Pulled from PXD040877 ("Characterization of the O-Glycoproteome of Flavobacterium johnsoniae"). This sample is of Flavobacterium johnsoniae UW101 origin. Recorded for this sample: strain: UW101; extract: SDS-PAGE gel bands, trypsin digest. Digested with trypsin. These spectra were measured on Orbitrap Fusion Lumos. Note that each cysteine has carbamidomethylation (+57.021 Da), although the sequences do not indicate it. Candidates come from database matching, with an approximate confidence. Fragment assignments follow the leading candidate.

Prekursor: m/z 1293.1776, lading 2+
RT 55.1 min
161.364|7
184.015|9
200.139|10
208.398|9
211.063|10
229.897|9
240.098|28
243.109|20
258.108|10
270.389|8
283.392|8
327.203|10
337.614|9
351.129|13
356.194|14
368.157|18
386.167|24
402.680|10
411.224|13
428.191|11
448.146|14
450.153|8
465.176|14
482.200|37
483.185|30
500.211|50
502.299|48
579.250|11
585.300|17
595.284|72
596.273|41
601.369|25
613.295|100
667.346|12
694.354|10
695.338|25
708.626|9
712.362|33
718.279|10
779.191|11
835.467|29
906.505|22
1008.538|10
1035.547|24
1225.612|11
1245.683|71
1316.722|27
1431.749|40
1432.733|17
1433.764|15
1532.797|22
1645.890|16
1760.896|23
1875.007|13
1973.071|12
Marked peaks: {"y4+": 502.299, "y5+": 601.369, "y7+": 835.467, "y8+": 906.505, "y9+": 1035.547, "y11+": 1245.683, "y12+": 1316.722, "y13+": 1431.749, "y14+": 1532.797, "y15+": 1645.890, "y16+": 1760.896, "y18+": 1973.071, "b2+": 258.108, "b3+": 386.167, "b4+": 500.211, "b5+": 613.295, "b6+": 712.362, "b2-H2O+": 240.098, "b3-H2O+": 368.157, "b4-H2O+": 482.200, "b4-NH3+": 483.185, "b5-H2O+": 595.284, "b5-NH3+": 596.273, "b6-H2O+": 694.354, "b6-NH3+": 695.338, "a5+": 585.300, "int NQ": 243.109, "int NIV": 327.203, "int QNI": 356.194, "int APLE": 411.224}
Putative peptide: [Acetyl]-TNQNIVLDLTDAPLEASFVNQIK
Reliability: 55%
Measured neutral mass: 2584.341 Da